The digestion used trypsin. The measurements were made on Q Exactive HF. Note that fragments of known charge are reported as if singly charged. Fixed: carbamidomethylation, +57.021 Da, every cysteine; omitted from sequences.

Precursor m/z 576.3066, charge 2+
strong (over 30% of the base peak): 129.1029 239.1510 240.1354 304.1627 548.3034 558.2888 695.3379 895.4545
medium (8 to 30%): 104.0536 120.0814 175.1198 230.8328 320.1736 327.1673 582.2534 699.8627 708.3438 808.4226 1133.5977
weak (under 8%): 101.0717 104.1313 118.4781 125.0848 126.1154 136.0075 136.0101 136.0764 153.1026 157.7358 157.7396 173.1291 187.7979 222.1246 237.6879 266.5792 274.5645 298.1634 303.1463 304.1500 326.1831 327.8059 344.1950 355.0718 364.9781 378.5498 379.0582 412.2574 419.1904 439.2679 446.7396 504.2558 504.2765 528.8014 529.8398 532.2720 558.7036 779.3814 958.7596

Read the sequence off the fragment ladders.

With a charge of 2+, the precursor at m/z 576.3066 amounts to 1150.599 Da as a neutral molecule.

Series: y; read from: C-terminus; start: water plus a proton (19.018):
y1 175.1198: +156.1020 = R
y2 304.1627: +129.0429 = E
y3 419.1904: +115.0277 = D
y4 582.2534: +163.0630 = Y
y5 695.3379: +113.0845 = L/I
y6 808.4226: +113.0847 = L/I
y7 895.4545: +87.0319 = S
Step from the final y ion to the whole peptide (MH+): 256.15 = a gap (could be K + Q, in either order)

These singly charged ions give only part of the sequence: [256.15 Da]SLLYDER. Leu and Ile weigh the same, so both are written L.

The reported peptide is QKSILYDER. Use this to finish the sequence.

The gap of 256.15 is QK, calculated 256.154.
Total: 1150.598 Da calculated, 1150.599 Da from the precursor.

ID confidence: 99%
Labelled peaks: 175.1198 y1, 304.1627 y2, 419.1904 y3, 582.2534 y4, 695.3379 y5, 808.4226 y6, 895.4545 y7, 344.1950 b3, 239.1510 b2-H2O, 240.1354 b2-NH3, 326.1831 b3-H2O, 327.1673 b3-NH3, 439.2679 b4-H2O, 101.0717 a1, 136.0764 Imm-Y